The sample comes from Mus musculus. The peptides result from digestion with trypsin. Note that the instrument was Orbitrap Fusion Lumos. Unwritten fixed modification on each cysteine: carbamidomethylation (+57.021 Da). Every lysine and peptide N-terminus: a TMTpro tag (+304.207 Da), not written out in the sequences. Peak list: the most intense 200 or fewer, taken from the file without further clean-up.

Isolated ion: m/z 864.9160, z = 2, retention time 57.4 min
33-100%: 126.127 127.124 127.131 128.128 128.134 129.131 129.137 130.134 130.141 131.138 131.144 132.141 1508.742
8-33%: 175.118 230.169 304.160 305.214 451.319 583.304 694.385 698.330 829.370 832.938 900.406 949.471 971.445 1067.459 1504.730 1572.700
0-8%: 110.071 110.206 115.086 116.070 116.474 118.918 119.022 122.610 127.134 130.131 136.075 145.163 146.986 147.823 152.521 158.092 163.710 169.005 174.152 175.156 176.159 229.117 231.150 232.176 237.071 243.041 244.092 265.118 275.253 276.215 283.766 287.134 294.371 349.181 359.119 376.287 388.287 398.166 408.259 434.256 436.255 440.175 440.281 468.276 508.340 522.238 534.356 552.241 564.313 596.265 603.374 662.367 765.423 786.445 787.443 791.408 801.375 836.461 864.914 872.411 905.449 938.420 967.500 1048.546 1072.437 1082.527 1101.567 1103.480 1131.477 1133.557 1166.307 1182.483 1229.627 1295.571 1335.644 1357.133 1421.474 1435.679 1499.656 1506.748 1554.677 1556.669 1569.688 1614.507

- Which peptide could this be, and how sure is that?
  ELDENVEYEER (prob. 99%)

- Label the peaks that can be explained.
  reporter ion at 126.13, reporter ion at 127.12, reporter ion at 127.13, reporter ion at 127.13, reporter ion at 128.13, reporter ion at 128.13, reporter ion at 129.13, reporter ion at 129.14, reporter ion at 130.13, reporter ion at 130.13, reporter ion at 130.14, reporter ion at 131.14, reporter ion at 131.14, reporter ion at 132.14, Imm-Y at 136.08, y1-NH3 at 158.09, y1 at 175.12, y2-NH3 at 287.13, y2 at 304.16, tag ion at 305.21, b1 at 434.26, y4 at 596.27, b3 at 662.37, b4 at 791.41, precursor^2 at 864.91, b5 at 905.45, y7 at 938.42, y8 at 1067.46, b7 at 1133.56, y9 at 1182.48, y10 at 1295.57

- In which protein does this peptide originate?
  Retinoblastoma-binding protein 5 (Rbbp5, Q8BX09), residues 338 to 348.

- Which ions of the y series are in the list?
  y1, y2, y4, y7, y8, y9 and y10.

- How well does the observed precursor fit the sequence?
  0.0 ppm, based on a calculated m/z of 864.9160.

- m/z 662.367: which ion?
  m/z 662.367 is b3: the first 3 residues (ELD), charge 1+.